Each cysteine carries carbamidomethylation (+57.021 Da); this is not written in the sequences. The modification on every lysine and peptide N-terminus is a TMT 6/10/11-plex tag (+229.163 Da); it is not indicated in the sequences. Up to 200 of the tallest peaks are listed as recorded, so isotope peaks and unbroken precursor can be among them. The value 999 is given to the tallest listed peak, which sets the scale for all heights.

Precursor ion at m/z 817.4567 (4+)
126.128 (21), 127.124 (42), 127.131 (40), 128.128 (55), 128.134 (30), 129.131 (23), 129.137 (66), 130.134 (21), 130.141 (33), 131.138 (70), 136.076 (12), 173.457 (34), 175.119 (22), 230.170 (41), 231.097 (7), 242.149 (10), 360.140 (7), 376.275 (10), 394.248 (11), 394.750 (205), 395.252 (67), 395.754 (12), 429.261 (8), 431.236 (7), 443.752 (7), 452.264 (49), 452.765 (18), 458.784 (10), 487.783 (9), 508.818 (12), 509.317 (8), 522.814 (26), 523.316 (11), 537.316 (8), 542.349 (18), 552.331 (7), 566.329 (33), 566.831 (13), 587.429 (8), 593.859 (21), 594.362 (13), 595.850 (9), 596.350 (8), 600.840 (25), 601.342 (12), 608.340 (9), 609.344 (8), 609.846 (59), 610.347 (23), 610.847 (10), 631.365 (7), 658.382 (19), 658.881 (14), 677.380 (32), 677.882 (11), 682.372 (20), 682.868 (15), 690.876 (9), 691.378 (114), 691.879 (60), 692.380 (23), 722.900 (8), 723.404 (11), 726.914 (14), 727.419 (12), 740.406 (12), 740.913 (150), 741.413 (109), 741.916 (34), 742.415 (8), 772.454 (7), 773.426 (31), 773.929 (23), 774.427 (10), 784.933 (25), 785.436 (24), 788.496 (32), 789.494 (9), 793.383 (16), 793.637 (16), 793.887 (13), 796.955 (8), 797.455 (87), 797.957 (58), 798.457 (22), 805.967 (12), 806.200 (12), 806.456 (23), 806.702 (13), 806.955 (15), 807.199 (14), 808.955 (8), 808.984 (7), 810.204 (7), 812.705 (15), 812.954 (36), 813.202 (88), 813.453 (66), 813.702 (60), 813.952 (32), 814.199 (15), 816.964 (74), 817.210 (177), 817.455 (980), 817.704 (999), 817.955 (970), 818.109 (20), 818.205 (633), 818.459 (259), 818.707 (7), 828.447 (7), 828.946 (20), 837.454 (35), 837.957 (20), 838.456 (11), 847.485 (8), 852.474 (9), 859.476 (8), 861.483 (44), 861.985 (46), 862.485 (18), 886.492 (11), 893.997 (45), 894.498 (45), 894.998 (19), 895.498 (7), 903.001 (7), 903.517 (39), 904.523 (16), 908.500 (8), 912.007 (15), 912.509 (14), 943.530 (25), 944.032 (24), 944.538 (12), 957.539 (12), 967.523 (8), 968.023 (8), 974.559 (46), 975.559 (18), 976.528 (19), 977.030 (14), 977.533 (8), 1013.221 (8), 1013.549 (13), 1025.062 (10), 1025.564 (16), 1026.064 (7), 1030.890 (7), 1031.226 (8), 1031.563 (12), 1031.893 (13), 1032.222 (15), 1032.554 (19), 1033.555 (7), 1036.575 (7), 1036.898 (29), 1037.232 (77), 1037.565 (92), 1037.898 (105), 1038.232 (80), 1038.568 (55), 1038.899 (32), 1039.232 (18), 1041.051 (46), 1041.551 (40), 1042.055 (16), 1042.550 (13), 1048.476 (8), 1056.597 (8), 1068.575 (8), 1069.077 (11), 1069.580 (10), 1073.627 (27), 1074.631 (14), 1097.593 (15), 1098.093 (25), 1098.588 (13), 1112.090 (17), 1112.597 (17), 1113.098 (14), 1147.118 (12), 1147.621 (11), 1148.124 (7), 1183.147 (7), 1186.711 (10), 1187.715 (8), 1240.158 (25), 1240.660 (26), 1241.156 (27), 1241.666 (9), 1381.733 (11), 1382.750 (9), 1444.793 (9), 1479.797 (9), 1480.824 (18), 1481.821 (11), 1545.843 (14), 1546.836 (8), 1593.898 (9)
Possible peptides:
1. KQGGSQSSYVLQTEELVAN(deam)KQQR 99%
Chemical formula: C132[13C]12H239N36[15N]3O46
Monoisotopic mass: 3265.7875 Da
Precursor mass error: +3.1 ppm
Intensity explained: 81%
Cleavages seen: 18 of 22
Species: Homo sapiens
Neutral mass: 3265.798 Da
Stretches of unproven order: Q2-S5
Peak assignments: reporter ion 126.128 | reporter ion 127.124 | reporter ion 127.131 | reporter ion 128.128 | reporter ion 128.134 | reporter ion 129.131 | reporter ion 129.137 | reporter ion 130.134 | reporter ion 130.141 | reporter ion 131.138 | imm. Y 136.076 | y1 175.119 | tag ion 230.170 | int(TE) 231.097 | int(LQ) 242.149 | int(TEE) 360.140 | y4(2+) 394.750 | y4(2+) isotope 395.252 | y4(2+) 2nd isotope 395.754 | y3 431.236 | y5-NH3(2+) 443.752 | y5(2+) 452.264 | y5(2+) isotope 452.765 | b5(2+) 458.784 | y6(2+) 487.783 | b6(2+) 522.814 | b6(2+) isotope 523.316 | y7(2+) 537.316 | b7(2+) 566.329 | b7(2+) isotope 566.831 | b1 587.429 | y8(2+) 593.859 | y8(2+) isotope 594.362 | b8-H2O(2+) 600.840 | b8-H2O(2+) isotope 601.342 | b8(2+) 609.846 | b8(2+) isotope 610.347 | b8(2+) 2nd isotope 610.847 | y9(2+) 658.382 | y9(2+) isotope 658.881 | b9-H2O(2+) 682.372 | b9-H2O(2+) isotope 682.868 | b9(2+) 691.378 | b9(2+) isotope 691.879 | b9(2+) 2nd isotope 692.380 | y10(2+) 722.900 | y10(2+) isotope 723.404 | b10(2+) 740.913 | b10(2+) isotope 741.413 | b10(2+) 2nd isotope 741.916 | b10(2+) 3rd isotope 742.415 | y11(2+) 773.426 | y11(2+) isotope 773.929 | y11(2+) 2nd isotope 774.427 | y4 788.496 | y4 isotope 789.494 | b11(2+) 797.455 | b11(2+) isotope 797.957 | b11(2+) 2nd isotope 798.457 | parent-H2O(4+) 812.954 | parent-NH3(4+) 813.202 | parent-NH3(4+) isotope 813.453 | parent-NH3(4+) 2nd isotope 813.702 | parent-NH3(4+) 3rd isotope 813.952 | parent(4+) 817.455 | parent(4+) isotope 817.704 | parent(4+) 2nd isotope 817.955 | parent(4+) 3rd isotope 818.205 | y12-H2O(2+) 828.447 | y12-NH3(2+) 828.946 | y12(2+) 837.454 | y12(2+) isotope 837.957 | y12(2+) 2nd isotope 838.456 | b12-H2O(2+) 852.474 | b12(2+) 861.483 | b12(2+) isotope 861.985 | b12(2+) 2nd isotope 862.485 | y5-NH3 886.492 | y13(2+) 893.997 | y13(2+) isotope 894.498 | y13(2+) 2nd isotope 894.998 | y13(2+) 3rd isotope 895.498 | b13-H2O(2+) 903.001 | y5 903.517 | y5 isotope 904.523 | b13(2+) 912.007 | b13(2+) isotope 912.509 | y14(2+) 943.530 | y14(2+) isotope 944.032 | y14(2+) 2nd isotope 944.538 | y6-NH3 957.539 | b14-H2O(2+) 967.523 | b14-H2O(2+) isotope 968.023 | y6 974.559 | y6 isotope 975.559 | b14(2+) 976.528 | b14(2+) isotope 977.030 | b14(2+) 2nd isotope 977.533 | y15(2+) 1025.062 | y15(2+) isotope 1025.564 | y15(2+) 2nd isotope 1026.064 | b15(2+) 1041.051 | b15(2+) isotope 1041.551 | b15(2+) 2nd isotope 1042.055 | b15(2+) 3rd isotope 1042.550 | y7-NH3 1056.597 | y16(2+) 1068.575 | y16(2+) isotope 1069.077 | y16(2+) 2nd isotope 1069.580 | y7 1073.627 | y7 isotope 1074.631 | b16(2+) 1097.593 | b16(2+) isotope 1098.093 | b16(2+) 2nd isotope 1098.588 | y17(2+) 1112.090 | y17(2+) isotope 1112.597 | y17(2+) 2nd isotope 1113.098 | b17(2+) 1147.118 | b17(2+) isotope 1147.621 | b17(2+) 2nd isotope 1148.124 | y8 1186.711 | y8 isotope 1187.715 | b19(2+) 1240.158 | b19(2+) isotope 1240.660 | b19(2+) 2nd isotope 1241.156 | b19(2+) 3rd isotope 1241.666 | y10 1444.793 | b10 1480.824 | b10 isotope 1481.821 | y11 1545.843 | y11 isotope 1546.836 | b11 1593.898

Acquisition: The sample is from Homo sapiens. Conditions of this sample: material: sperm from semen; clinical group: normal. Digestion enzyme: trypsin. The fragmentation method was HCD, and the measurements were made on Orbitrap Fusion.